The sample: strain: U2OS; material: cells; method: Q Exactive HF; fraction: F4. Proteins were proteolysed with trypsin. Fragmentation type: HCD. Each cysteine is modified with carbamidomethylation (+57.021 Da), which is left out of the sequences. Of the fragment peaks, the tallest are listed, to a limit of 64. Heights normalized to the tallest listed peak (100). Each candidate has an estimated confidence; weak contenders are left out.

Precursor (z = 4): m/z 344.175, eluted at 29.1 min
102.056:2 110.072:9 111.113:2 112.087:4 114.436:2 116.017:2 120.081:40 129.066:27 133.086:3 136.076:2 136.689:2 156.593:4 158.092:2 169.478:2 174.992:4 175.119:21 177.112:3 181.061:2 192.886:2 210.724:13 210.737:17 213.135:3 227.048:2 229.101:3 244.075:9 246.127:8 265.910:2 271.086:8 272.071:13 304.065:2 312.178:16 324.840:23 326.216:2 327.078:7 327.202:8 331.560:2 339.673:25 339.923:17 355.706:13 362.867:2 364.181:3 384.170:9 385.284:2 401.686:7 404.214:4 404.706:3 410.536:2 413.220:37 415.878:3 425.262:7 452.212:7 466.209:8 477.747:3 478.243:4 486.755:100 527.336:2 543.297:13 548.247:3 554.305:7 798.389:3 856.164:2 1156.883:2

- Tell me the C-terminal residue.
  R = arginine.

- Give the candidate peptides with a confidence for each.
  QCIFDRELHR - 0.99

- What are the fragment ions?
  {"486.755": "y7++", "120.081": "imm. F", "413.220": "y6++", "339.673": "precursor-H2O++++", "324.840": "y7+++", "175.119": "y1", "339.923": "precursor-H2O++++ isotope", "312.178": "y2", "272.071": "b2-NH3", "543.297": "y8++", "355.706": "y5++", "110.072": "imm. H", "384.170": "b3-H2O", "466.209": "b7-H2O++", "271.086": "b2-H2O", "554.305": "y4", "425.262": "y3", "401.686": "b6-H2O++", "404.214": "y6-H2O++", "478.243": "y7-NH3++", "112.087": "imm. R-NH3", "156.593": "y2++", "213.135": "y3++", "404.706": "y6-NH3++", "477.747": "y7-H2O++", "415.878": "y9+++", "548.247": "FDRE internal", "102.056": "imm. E", "158.092": "y1-NH3"}